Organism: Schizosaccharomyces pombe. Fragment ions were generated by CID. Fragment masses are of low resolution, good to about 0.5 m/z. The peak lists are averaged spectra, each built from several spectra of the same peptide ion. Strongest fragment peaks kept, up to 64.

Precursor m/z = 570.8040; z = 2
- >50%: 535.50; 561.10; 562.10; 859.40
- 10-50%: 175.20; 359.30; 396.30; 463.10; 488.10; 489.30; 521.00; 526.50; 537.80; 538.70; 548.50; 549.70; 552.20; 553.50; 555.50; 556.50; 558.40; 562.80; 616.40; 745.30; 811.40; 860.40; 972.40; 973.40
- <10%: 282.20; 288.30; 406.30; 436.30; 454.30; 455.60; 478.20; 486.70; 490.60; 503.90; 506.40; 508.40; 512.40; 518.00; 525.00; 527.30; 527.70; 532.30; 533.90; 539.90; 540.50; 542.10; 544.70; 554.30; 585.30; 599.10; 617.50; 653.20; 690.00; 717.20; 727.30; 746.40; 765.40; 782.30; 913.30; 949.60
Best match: APINEQEALR - almost certain, 99%
Elemental formula: C48H81N15O17
Calculated mass: 1139.5935 Da
Intensity explained: 49%
Bond coverage: 9 of 9
Order not fixed by the main ion series: none
Identified fragments:
y(1)	175.20
b(3)	282.20
y(2)	288.30
y(3)	359.30
b(4)	396.30
y(8)++	486.70
y(4)	488.10
b(5)-NH3	508.40
y(9)++	535.50
precursor-H2O++	562.10
y(5)	616.40
y(5) iso1	617.50
b(6)	653.20
y(6)-H2O	727.30
y(6)	745.30
y(6) iso1	746.40
b(7)-NH3	765.40
b(7)	782.30
y(7)	859.40
y(7) iso1	860.40
b(9)-NH3	949.60
y(8)	972.40
y(8) iso1	973.40